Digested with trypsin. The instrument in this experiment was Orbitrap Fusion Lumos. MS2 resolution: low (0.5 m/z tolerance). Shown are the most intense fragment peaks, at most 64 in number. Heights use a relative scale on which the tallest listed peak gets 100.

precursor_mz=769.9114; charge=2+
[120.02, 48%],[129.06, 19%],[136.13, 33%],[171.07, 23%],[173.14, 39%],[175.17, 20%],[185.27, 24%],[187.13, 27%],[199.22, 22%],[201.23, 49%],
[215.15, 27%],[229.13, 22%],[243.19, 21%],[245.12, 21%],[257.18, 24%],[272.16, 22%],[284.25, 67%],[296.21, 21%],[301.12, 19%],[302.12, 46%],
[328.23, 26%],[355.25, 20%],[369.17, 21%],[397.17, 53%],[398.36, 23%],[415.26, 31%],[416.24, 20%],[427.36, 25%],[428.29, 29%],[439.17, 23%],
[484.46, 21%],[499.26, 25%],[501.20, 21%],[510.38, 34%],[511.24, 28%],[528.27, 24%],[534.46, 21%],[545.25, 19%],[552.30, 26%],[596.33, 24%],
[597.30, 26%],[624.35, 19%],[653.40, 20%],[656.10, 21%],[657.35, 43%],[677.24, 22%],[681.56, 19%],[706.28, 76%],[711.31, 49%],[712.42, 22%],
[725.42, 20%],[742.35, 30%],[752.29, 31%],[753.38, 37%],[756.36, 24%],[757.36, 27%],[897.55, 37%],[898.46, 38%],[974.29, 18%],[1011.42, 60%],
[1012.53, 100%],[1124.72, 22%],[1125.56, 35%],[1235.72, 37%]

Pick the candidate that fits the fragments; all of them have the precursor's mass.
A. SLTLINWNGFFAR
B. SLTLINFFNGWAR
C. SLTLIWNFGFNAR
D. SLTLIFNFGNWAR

Select A (SLTLINWNGFFAR). Matched b and y ions by option: 10 for A, 8 for B, 8 for C and 7 for D.

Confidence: secure, 99%
Assignments: 120.02 -> imm. F, 173.14 -> a2, 175.17 -> y1, 201.23 -> b2, 229.13 -> y2-NH3, 302.12 -> b3, 397.17 -> b4-H2O, 415.26 -> b4, 510.38 -> b5-H2O, 528.27 -> b5, 597.30 -> y5, 624.35 -> b6-H2O, 711.31 -> y6, 712.42 -> y6 13C, 897.55 -> y7, 1011.42 -> y8